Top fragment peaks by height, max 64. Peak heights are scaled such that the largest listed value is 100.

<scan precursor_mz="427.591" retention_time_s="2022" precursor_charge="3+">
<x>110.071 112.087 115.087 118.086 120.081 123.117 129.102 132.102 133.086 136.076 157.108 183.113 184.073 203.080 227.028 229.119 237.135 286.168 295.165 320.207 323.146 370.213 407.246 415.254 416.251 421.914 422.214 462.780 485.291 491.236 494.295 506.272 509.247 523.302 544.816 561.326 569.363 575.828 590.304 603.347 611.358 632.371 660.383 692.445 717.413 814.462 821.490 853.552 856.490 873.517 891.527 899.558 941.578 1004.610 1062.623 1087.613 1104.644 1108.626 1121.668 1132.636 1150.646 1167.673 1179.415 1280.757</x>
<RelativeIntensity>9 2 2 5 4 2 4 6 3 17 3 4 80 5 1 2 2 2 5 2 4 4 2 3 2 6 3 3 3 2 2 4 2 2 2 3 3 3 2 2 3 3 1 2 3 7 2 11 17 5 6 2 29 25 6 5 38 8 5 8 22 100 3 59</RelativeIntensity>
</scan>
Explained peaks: 112.087 Imm-R-NH3; 120.081 Imm-F; 132.102 y1+; 136.076 Imm-Y; 157.108 b2++; 295.165 y2+; 421.914 prec-NH3+++; 485.291 b7-NH3++; 692.445 y5+; 717.413 b5+; 821.490 y6+; 856.490 b6-NH3+; 873.517 b6+; 1132.636 b8-NH3+; 1280.757 prec+
Proposed sequence: RRFEKRIYI (probable)
Elemental formula: C59H97N19O13
Calculated mass: 1279.7513 Da
Cleavages seen: 7 of 8
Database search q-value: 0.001
Order taken from the database: none

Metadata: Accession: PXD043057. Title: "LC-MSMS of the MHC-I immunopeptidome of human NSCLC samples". Source organism: Homo sapiens. The peptides were analyzed without enzymatic digestion. Instrument: orbitrap.